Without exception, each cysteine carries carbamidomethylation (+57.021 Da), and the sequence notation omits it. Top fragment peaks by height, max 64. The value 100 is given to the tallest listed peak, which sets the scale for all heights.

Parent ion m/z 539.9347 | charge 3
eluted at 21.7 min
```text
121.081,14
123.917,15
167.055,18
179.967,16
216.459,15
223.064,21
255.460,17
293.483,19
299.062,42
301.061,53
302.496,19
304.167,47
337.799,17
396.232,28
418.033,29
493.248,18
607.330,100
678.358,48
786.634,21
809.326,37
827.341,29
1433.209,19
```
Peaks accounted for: 396.232 y4+; 607.330 y6+; 304.167 y6++; 678.358 y7+; 827.341 b7+; 493.248 y5-NH3+; 809.326 b7-H2O+
Candidate sequences:
1. SNIHCNTIAPNAGSR[+6.0201] - 90%
Molecular formula: C58[13C]6H106N24O23S | Theoretical neutral mass: 1616.7785 Da | Precursor error: +2.3 ppm | Matched intensity: 48% | Bond coverage: 4 of 14 | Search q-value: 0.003 | Protein match: Peroxisomal multifunctional enzyme type 2 (HSD17B4, P51659) | Species: Homo sapiens | Residues the ladder does not order: S1-T7, P10-N11, A12-R15

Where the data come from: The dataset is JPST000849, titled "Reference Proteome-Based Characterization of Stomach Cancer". Species sampled: Homo sapiens. Sample details: strain: SNU-5; material: cells; health: stomach cancer; fraction: fraction 7. The protease here was trypsin. Acquisition details: instrument Q Exactive, fragmentation HCD.